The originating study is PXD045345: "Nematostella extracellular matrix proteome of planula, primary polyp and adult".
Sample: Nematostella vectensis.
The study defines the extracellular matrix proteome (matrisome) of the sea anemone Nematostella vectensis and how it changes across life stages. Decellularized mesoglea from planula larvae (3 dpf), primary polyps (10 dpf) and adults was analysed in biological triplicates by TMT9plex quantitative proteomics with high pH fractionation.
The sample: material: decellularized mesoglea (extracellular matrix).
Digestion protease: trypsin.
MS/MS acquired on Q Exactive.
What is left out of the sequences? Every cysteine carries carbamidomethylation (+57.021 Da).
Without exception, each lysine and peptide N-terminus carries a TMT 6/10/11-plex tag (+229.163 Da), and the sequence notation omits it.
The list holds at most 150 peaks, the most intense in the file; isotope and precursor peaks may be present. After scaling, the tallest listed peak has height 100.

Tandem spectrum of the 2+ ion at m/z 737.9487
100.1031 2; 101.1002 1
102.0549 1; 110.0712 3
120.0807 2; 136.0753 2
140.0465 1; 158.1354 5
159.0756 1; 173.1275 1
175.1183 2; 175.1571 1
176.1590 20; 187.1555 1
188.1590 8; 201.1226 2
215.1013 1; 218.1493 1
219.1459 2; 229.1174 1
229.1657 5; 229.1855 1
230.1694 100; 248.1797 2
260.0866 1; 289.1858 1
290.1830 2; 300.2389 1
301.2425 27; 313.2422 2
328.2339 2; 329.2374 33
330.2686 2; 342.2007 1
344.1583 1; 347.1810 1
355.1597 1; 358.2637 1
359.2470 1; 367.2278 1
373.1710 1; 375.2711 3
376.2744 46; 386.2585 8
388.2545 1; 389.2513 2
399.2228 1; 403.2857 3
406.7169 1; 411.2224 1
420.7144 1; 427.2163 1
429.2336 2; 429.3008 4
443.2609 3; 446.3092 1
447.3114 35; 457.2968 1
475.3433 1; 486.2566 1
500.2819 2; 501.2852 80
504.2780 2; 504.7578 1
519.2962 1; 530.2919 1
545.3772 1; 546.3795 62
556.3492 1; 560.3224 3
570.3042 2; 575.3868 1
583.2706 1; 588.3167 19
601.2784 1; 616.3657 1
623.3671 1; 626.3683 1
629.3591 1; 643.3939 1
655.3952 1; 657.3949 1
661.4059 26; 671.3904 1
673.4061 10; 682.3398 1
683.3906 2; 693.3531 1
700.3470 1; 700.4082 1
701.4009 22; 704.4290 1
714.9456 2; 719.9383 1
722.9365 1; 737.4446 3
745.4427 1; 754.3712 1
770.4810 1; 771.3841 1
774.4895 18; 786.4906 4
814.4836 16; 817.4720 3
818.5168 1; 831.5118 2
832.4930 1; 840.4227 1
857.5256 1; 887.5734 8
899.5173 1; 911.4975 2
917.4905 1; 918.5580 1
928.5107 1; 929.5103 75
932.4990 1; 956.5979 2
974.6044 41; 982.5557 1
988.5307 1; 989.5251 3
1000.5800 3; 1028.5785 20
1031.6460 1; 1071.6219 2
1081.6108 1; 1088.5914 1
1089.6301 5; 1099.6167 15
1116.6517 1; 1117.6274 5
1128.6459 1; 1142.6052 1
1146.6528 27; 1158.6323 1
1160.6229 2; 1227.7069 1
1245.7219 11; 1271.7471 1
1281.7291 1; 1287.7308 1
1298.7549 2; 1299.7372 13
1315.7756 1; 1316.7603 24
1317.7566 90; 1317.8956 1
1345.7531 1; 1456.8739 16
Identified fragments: y1+ (376.27), y2+ (447.31), y3+ (546.38), y4+ (661.41), y5+ (774.49), y6+ (887.57), y7+ (974.60), y8+ (1089.63), y9+ (1146.65), b1+ (329.24), b2+ (386.26), b3+ (501.29), b4+ (588.32), b5+ (701.40), b6+ (814.48), b7+ (929.51), b8+ (1028.58), b9+ (1099.62), y1-NH3+ (359.25), y2-H2O+ (429.30), y4-H2O+ (643.39), y7-H2O+ (956.60), y8-H2O+ (1071.62), y9-H2O+ (1128.65), b4-H2O+ (570.30), b5-H2O+ (683.39), b7-H2O+ (911.50), b9-H2O+ (1081.61), a1+ (301.24), a2+ (358.26), a4+ (560.32), a5+ (673.41), a6+ (786.49), a8+ (1000.58), int(SL-CO) (173.13), int(SL) (201.12), int(DV) (215.10), int(LD) (229.12), int(GDS) (260.09), int(LLD) (342.20), int(GDSL) (373.17), int(LDVA) (399.22), int(DSLL) (429.23), cleaved tag (230.17)
Interpretation: VGDSLLDVAK
Posterior probability: 0.99
Modified residues: only the fixed ones | Monoisotopic mass: 1473.8808 Da | Cleavages seen: 9 of 9 | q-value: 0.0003 | From protein: 2Fe-2S ferredoxin-type domain-containing protein (NEMVEDRAFT_v1g102219, A7S2M1) | Protein's organism: Nematostella vectensis | Measured neutral mass: 1473.883 Da